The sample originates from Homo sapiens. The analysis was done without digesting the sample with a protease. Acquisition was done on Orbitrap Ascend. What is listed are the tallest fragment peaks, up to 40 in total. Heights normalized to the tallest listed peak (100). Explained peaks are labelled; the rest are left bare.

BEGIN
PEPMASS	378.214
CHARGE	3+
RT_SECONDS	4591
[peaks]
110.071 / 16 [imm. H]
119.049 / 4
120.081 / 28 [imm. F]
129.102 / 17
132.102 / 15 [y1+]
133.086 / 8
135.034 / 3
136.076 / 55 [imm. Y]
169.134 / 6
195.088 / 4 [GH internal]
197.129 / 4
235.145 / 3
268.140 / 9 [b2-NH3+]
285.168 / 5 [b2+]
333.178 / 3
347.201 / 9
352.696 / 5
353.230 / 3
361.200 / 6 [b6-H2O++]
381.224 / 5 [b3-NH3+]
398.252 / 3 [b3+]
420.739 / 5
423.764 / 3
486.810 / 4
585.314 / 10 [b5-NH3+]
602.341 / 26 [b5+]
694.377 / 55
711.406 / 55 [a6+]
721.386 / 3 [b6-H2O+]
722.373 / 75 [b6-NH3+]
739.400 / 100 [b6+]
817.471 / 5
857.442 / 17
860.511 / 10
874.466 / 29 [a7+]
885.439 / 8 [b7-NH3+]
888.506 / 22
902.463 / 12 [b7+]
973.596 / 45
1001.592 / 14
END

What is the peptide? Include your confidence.
QRIFGHYVL (secure, 99%)

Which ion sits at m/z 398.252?
The ion observed at m/z 398.252 is b3+. It represents the first 3 residues (QRI), charge 1+.

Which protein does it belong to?
Homeobox protein cut-like 1 (CUX1, P39880), residues 571 to 579.

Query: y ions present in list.
y1.